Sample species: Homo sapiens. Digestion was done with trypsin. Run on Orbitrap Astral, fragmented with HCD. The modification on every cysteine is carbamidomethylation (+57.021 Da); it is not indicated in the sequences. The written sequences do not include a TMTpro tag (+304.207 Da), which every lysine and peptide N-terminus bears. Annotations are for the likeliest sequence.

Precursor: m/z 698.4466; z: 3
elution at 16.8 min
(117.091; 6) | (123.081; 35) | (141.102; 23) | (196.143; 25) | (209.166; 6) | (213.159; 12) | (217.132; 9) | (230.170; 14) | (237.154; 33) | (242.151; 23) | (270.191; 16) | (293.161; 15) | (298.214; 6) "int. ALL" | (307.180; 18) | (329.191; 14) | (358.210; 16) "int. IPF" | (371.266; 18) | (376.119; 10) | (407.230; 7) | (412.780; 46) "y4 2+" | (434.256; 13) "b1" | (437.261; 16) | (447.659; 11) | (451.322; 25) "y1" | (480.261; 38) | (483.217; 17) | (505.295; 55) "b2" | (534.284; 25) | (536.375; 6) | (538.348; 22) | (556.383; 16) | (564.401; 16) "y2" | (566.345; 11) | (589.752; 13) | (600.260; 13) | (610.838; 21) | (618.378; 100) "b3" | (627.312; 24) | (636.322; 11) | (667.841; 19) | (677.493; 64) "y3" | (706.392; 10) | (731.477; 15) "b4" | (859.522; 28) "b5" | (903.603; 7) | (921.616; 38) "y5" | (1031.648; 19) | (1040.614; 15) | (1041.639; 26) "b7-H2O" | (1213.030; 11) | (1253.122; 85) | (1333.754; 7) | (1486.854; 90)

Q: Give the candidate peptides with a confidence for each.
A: EALLQISIPFLLK
How sure: confident, 99%

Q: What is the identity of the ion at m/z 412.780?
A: Ion: y4 2+. m/z: 412.780. Corresponds to the last 4 residues (FLLK), charge 2+.

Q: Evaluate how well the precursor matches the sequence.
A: Calc. m/z 698.4458, error +1.1 ppm.